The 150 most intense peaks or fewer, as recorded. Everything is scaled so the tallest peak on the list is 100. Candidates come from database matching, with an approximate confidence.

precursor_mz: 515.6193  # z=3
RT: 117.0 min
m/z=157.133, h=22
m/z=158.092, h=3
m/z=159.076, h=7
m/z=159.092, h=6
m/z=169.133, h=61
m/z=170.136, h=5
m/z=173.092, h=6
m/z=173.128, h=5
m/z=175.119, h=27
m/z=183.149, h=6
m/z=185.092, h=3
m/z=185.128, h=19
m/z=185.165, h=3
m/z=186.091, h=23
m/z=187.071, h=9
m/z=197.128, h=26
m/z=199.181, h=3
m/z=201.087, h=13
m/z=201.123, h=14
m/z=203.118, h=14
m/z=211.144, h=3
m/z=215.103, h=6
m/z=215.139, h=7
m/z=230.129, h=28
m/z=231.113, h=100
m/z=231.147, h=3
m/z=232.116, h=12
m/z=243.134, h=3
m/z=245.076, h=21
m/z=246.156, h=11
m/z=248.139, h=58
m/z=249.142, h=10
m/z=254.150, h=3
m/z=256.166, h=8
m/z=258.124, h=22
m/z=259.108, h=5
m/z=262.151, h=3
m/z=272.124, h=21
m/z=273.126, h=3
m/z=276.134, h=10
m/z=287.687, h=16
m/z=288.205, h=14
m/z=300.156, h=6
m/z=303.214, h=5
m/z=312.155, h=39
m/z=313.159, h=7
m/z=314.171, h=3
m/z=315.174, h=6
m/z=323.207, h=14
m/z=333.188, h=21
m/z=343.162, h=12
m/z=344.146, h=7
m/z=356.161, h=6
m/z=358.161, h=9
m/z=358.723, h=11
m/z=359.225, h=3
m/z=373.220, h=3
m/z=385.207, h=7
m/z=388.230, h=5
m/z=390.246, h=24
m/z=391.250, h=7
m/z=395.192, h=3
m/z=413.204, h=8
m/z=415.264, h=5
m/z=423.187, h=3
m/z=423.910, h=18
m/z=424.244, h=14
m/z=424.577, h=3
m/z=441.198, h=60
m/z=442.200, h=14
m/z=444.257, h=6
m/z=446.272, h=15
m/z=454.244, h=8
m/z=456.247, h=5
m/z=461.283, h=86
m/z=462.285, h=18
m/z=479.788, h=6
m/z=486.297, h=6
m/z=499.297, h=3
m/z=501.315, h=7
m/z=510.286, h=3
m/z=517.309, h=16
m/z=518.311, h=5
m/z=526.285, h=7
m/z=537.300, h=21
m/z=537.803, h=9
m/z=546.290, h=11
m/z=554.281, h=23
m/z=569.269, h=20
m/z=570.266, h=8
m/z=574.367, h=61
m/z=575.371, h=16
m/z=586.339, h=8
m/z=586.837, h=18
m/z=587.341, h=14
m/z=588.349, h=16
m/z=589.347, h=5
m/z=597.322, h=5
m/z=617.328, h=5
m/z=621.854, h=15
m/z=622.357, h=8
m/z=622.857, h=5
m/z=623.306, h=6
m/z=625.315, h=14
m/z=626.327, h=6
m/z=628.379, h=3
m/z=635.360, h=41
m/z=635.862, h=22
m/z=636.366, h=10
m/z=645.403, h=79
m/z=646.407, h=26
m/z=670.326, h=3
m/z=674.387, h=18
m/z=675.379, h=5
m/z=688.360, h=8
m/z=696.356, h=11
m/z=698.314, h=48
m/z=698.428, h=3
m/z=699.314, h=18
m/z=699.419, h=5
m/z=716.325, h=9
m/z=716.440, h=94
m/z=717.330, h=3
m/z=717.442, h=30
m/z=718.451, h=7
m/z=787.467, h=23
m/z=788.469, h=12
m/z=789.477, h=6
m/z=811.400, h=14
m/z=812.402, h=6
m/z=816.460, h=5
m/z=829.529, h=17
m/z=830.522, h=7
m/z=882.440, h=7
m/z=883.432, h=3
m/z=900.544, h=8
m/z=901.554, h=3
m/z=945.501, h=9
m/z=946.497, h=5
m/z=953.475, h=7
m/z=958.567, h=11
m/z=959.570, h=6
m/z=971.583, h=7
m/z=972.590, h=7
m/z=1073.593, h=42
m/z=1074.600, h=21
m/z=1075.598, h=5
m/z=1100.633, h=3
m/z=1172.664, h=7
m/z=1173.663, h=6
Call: QFPVDEIAALASRK
Confidence: 0.99
Competing matches: none in contention
Mods: none
Formula: C69H113N19O21
Calculated monoisotopic mass: 1543.8358 Da
Precursor error: +0.1 ppm
Matched intensity: 67%
Bond coverage: 11 of 13
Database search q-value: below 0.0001
Protein match: Aspartate-semialdehyde dehydrogenase (asd, Q5LM52)
Position in protein: 26-39
Species: Ruegeria pomeroyi
Residues whose order the peaks leave open: Q1-F2, R13-K14
Fragment matches:
- 716.440: y7
- 461.283: y4
- 645.403: y6
- 169.133: internal PV-CO
- 574.367: y5
- 441.198: internal PVDE
- 248.139: a2
- 698.314: b6-H2O
- 1073.593: y10
- 635.360: y12++
- 312.155: internal PVD
- 717.442: y7 iso1
- 197.128: internal PV
- 646.407: y6 iso1
- 390.246: y3
- 554.281: internal PVDEI
- 258.124: b2-H2O
- 157.133: internal IA-CO
- 635.862: y12++ iso1
- 537.300: y10++
- 245.076: internal DE
- 1074.600: y10 iso1
- 569.269: b5-H2O
- 185.128: internal IA
- 462.285: y4 iso1
- 423.910: y12+++
- 699.314: b6-H2O iso1
- 586.837: y11++
- 829.529: y8
- 575.371: y5 iso1
- 287.687: y5++
- 424.244: y12+++ iso1
- 625.315: internal PVDEIA
- 587.341: y11++ iso1
- 323.207: y6++
- 442.200: internal PVDE iso1
- 811.400: b7-H2O
- 958.567: y9
- 358.723: y7++
- 249.142: a2 iso1
- 276.134: b2
- 636.366: y12++ iso2
- 537.803: y10++ iso1
- 716.325: b6
- 358.161: internal DEI
- 454.244: b4-H2O
- 256.166: internal IAA
- 1172.664: y11
- 391.250: y3 iso1
- 313.159: internal PVD iso1
- 344.146: internal VDE
- 215.139: internal EI-CO
- 159.076: internal AS
- 882.440: b8-H2O
- 953.475: b9-H2O
- 718.451: y7 iso2
- 385.207: internal EIAA
- 812.402: b7-H2O iso1
- 356.161: b3-NH3
- 1173.663: y11 iso1
- 959.570: y9 iso1
- 215.103: internal VD
- 479.788: y9++
- 444.257: y4-NH3
- 259.108: b2-NH3
- 1075.598: y10 iso2
- 303.214: y2
- 170.136: internal PV-CO iso1
- 699.419: y7-NH3
- 415.264: y8++
- 717.330: b6 iso1
- 231.147: y4++
- 373.220: y3-NH3
- 359.225: y7++ iso1
- 424.577: y12+++ iso2
- 243.134: internal EI
- 314.171: internal EIA
- 628.379: y6-NH3
- 698.428: y7-H2O

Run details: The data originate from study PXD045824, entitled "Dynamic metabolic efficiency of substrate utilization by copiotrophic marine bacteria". The study's record names Alteromonas macleodii and Ruegeria pomeroyi DSS-3. Recorded for this sample: strain: DSS-3; material: cells; medium: glucose + acetate. Enzymatic digestion was performed using trypsin. These spectra were measured on Orbitrap Fusion.